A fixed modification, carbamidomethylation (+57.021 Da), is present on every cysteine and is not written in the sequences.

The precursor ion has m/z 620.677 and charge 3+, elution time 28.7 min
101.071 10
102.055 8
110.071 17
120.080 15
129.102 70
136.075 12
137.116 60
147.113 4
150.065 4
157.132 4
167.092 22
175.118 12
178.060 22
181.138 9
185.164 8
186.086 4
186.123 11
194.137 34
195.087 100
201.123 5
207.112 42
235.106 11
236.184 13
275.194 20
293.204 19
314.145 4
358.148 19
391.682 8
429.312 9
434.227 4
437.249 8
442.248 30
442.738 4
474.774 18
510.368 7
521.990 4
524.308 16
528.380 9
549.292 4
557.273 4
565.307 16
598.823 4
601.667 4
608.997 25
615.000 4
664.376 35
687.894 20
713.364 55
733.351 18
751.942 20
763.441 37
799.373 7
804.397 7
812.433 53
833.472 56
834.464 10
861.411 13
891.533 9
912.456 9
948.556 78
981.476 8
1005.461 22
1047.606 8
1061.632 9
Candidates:
- GHYKGQQIGKVVQVYR (high)
Modified residues: none
Elemental formula: C84H134N26O22
Monoisotopic mass: 1859.0166 Da
Measured neutral mass: 1859.009 Da
Peak identities: 101.07 (Imm-Q), 110.07 (Imm-H), 136.08 (Imm-Y), 167.09 (a2), 175.12 (y1), 186.09 (GQ internal), 186.12 (KG internal), 195.09 (b2), 314.15 (GQQ internal), 358.15 (b3), 391.68 (b7-NH3^2), 437.25 (y3), 474.77 (y8^2), 549.29 (b10^2), 565.31 (y4), 598.82 (b11^2), 601.67 (y15^3), 615.00 (precursor-NH3^3), 664.38 (y5), 687.89 (y12^2), 751.94 (y13^2), 763.44 (y6), 799.37 (b7), 833.47 (y14^2), 891.53 (y7), 912.46 (b8), 948.56 (y8), 1061.63 (y9)

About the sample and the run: This one is from Homo sapiens. Sample details: material: cell lysate; method: SILAC, Q Exactive; silac pair: MCF-10A vs MCF-7. The digesting enzyme was trypsin. Frag. method: HCD.